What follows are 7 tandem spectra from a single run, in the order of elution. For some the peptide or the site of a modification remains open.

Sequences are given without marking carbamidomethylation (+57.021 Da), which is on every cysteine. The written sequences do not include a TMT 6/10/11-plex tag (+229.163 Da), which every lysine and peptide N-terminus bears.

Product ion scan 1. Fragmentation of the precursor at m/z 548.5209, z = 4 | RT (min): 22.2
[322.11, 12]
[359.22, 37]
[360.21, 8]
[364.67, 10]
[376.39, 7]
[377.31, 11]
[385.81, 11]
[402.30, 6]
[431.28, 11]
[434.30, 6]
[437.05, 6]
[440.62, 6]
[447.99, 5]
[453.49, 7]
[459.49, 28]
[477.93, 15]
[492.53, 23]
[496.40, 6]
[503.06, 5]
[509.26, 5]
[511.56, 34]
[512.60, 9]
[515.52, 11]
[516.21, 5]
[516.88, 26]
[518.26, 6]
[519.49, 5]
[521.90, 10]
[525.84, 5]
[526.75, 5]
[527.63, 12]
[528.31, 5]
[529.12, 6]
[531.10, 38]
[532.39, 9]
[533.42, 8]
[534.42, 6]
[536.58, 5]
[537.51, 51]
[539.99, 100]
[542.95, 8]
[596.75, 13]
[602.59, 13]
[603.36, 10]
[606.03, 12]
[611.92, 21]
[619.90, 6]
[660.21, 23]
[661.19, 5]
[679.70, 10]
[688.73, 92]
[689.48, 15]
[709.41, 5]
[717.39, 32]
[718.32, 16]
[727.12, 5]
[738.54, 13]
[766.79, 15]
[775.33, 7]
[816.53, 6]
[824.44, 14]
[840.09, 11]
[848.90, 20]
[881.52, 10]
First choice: GSGNN(+0.98)GVGNIHSGAWGHPSR
Certainty: 0.85
Also possible: GSGN(+0.98)NGVGNIHSGAWGHPSR (0.10)
Fragment assignments (first sequence): 359.22 is y3; 496.40 is y4; 477.93 is y9++; 364.67 is y10+++; 688.73 is y13++; 459.49 is y13+++; 492.53 is y14+++; 766.79 is y15++; 511.56 is y15+++; 431.28 is b3; 717.39 is b6; 816.53 is b7; 727.12 is b14++; 848.90 is b16++; 611.92 is b17+++; 528.31 is b4-NH3; 660.21 is b5 or y12++; 360.21 is y3 13C; 718.32 is b6 13C

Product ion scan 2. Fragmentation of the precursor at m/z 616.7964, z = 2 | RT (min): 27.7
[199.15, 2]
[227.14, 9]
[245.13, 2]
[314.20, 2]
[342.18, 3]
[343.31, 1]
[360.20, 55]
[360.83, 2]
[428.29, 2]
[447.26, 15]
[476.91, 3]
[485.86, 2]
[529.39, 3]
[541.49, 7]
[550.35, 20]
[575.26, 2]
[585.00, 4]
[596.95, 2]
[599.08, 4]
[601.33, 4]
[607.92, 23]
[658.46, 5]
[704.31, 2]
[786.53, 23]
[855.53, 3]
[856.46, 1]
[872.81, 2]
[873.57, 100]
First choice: IGEEQSPED
Certainty: 0.99
Fragment assignments: 360.20 is y3; 447.26 is y4; 575.26 is y5; 529.39 is b3; 658.46 is b4; 786.53 is b5; 873.57 is b6; 245.13 is y2-H2O; 342.18 is y3-H2O; 855.53 is b6-H2O; 607.92 is precursor-H2O++

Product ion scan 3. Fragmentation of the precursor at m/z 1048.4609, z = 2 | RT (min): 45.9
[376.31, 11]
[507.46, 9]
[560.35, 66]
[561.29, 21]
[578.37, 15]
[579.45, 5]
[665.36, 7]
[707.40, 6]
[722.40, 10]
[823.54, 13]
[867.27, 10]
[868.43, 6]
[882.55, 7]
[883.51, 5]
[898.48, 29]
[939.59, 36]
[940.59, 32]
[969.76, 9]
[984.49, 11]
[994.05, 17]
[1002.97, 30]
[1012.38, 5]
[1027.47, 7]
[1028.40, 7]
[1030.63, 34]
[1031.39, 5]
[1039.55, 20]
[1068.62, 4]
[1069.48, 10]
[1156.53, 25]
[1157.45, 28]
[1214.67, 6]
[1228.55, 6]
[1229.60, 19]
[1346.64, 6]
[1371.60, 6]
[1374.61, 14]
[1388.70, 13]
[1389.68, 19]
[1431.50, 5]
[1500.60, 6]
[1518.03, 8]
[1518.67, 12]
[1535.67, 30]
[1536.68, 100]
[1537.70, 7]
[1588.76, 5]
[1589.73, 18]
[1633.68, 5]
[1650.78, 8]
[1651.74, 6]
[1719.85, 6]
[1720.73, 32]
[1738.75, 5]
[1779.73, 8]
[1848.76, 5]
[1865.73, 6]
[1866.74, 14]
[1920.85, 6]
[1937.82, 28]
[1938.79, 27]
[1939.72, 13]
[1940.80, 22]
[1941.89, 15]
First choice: SQDFCCEGCGSAMK via the M+1 peak
Certainty: 0.95
Fragment assignments: 376.31 is y1; 507.46 is y2; 578.37 is y3; 665.36 is y4; 722.40 is y5; 882.55 is y6; 939.59 is y7; 1068.62 is y8; 1228.55 is y9; 1388.70 is y10; 1535.67 is y11; 1650.78 is y12; 560.35 is b3; 707.40 is b4; 867.27 is b5; 1027.47 is b6; 1156.53 is b7; 1588.76 is b12; 1719.85 is b13; 1371.60 is y10-NH3; 1518.67 is y11-NH3; 1633.68 is y12-NH3; 1500.60 is b11-NH3; 561.29 is b3 13C; 579.45 is y3 13C; 868.43 is b5 13C; 883.51 is y6 13C; 1651.74 is y12 13C

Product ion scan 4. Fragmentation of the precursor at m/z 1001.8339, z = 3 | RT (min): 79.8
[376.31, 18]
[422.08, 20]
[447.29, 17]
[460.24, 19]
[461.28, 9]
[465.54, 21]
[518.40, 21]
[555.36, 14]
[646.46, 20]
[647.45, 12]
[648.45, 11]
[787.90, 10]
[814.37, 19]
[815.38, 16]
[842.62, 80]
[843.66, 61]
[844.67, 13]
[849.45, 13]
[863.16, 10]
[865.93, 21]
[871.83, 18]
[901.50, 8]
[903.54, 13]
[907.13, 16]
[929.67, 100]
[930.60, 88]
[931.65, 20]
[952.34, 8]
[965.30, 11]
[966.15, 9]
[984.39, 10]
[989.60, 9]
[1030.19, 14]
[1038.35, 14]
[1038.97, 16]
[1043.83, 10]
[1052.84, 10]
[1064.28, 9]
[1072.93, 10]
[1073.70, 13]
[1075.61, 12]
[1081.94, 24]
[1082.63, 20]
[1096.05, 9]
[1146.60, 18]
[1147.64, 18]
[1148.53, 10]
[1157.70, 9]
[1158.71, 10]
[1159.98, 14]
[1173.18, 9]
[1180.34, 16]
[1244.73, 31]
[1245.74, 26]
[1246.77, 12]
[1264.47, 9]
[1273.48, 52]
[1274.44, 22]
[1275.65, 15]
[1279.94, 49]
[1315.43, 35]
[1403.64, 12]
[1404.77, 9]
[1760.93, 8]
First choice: unknown

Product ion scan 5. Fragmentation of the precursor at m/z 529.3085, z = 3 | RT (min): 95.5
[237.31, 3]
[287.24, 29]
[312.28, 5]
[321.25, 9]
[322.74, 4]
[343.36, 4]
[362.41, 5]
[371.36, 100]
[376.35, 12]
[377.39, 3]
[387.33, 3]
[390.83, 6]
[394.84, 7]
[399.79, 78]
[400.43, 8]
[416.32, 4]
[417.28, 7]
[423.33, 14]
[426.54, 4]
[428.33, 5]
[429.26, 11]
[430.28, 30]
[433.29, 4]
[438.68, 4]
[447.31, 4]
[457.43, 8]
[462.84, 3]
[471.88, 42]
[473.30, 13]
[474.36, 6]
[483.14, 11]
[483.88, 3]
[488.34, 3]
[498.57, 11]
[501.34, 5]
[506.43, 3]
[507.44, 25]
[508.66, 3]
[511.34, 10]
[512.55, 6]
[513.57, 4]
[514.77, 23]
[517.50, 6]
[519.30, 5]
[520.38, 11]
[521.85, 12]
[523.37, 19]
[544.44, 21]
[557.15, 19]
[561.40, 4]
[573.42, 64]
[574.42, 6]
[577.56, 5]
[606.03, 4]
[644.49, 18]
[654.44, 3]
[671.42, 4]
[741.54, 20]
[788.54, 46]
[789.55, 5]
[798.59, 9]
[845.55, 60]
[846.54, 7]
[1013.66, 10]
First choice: LGGSPFGPAGT(-18.01)GK
Certainty: 0.90
Fragment assignments: 376.35 is y1; 433.29 is y2; 573.42 is y4; 287.24 is y4++; 644.49 is y5; 322.74 is y5++; 741.54 is y6; 371.36 is y6++; 798.59 is y7; 399.79 is y7++; 473.30 is y8++; 521.85 is y9++; 343.36 is b1; 400.43 is b2; 457.43 is b3; 544.44 is b4; 321.25 is b5++; 788.54 is b6; 394.84 is b6++; 845.55 is b7; 423.33 is b7++; 471.88 is b8++; 1013.66 is b9; 507.44 is b9++; 577.56 is b11++; 606.03 is b12++; 416.32 is y2-NH3; 462.84 is b8-H2O++; 498.57 is b9-H2O++; 523.37 is precursor-H2O+++; 377.39 is y1 13C; 574.42 is y4 13C; 789.55 is b6 13C; 846.54 is b7 13C

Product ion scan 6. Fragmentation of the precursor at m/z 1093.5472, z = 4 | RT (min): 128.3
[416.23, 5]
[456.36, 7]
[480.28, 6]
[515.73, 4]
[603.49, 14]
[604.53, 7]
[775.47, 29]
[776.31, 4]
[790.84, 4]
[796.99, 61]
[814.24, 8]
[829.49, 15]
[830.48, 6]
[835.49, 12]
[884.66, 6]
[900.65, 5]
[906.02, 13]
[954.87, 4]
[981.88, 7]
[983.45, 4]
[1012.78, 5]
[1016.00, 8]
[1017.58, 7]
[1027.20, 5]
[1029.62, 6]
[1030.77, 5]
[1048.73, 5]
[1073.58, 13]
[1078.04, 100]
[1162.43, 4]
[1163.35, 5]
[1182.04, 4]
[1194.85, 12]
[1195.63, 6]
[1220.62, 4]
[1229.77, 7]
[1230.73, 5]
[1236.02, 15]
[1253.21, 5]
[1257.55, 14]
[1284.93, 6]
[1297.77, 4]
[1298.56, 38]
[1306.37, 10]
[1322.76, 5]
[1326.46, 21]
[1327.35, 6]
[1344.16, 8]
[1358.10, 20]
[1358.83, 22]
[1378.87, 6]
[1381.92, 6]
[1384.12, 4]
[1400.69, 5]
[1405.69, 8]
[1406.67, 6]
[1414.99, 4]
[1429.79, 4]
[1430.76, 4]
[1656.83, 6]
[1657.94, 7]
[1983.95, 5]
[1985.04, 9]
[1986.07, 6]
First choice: LLFPEAEAEAENLPDDKPQQPTRPQEQSTGDTM(+15.99)GR via the M+1 peak
Certainty: 0.50
Also possible: LLFPEAEAEAENLPDDKPQQPTRPQ(+0.98)EQSTGDTM(+15.99)GR (0.10); LLFPEAEAEAENLPDDKPQQPTRPQEQ(+0.98)STGDTM(+15.99)GR (0.10); LLFPEAEAEAENLPDDKPQ(+0.98)QPTRPQEQSTGDTM(+15.99)GR (0.10)
Fragment assignments (first sequence): 480.28 is y4; 1322.76 is y12; 1358.10 is y22++; 456.36 is b2; 603.49 is b3; 829.49 is b5; 900.65 is b6; 1029.62 is b7; 1229.77 is b9; 1429.79 is b11; 1656.83 is b13; 1983.95 is b16; 830.48 is b5 13C; 1230.73 is b9 13C; 1430.76 is b11 13C; 1657.94 is b13 13C

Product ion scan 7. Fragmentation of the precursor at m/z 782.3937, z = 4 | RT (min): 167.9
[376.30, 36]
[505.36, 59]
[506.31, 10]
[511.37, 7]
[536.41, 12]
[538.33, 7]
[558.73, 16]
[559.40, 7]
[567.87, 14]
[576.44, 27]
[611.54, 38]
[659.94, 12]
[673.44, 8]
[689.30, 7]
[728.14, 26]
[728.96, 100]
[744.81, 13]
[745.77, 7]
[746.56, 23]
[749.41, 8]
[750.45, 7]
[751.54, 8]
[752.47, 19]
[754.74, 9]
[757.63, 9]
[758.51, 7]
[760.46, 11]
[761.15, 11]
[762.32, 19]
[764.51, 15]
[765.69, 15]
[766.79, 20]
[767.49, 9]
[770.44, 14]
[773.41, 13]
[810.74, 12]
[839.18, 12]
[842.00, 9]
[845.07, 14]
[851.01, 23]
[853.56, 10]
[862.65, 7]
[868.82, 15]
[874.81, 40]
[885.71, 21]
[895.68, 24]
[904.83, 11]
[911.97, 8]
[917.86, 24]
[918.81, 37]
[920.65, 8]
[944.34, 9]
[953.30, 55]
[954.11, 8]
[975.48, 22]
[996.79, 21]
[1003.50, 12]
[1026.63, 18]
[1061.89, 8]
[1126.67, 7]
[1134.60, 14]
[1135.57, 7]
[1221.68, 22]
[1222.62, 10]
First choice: MTNNEDSLSPTSSTLSN(+0.98)LELDAAEK
Certainty: 0.40
Also possible: MTNNEDSLSPTSSTLSNLELDAAEK via the M+1 peak (0.35); MTN(+0.98)NEDSLSPTSSTLSNLELDAAEK (0.05); MTNN(+0.98)EDSLSPTSSTLSNLELDAAEK (0.05)
Fragment assignments (first sequence): 376.30 is y1; 505.36 is y2; 576.44 is y3; 767.49 is y12++; 953.30 is y16++; 511.37 is b7++; 1134.60 is b8; 1221.68 is b9; 611.54 is b9++; 1126.67 is b19++; 1003.50 is b7-H2O; 839.18 is b14-H2O++; 895.68 is b15-H2O++; 904.83 is b15++ or y15++; 506.31 is y2 13C; 1135.57 is b8 13C; 1222.62 is b9 13C

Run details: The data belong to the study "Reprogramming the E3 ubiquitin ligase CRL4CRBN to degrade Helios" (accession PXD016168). The sample derives from Homo sapiens. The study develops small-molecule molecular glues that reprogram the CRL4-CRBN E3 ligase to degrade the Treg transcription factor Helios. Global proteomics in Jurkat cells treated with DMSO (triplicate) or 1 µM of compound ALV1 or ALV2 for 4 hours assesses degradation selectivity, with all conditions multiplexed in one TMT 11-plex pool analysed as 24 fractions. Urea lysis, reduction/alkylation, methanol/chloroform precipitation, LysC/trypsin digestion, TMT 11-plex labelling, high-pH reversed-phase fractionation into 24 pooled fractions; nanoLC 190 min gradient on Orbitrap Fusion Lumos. Conditions of this sample: run type: fraction series; strain: Jurkat; material: cells; health: T-cell acute lymphoblastic leukemia cell line; time: 4 hours; tmt channels: vehicle (DMSO) x3, ALV1 1 µM, ALV2 1 µM; fraction: 15. Digestion of the proteins employed trypsin. Which instrument and fragmentation? Orbitrap Fusion Lumos and CID. Low-resolution MS/MS; allow 0.5 m/z on fragment masses.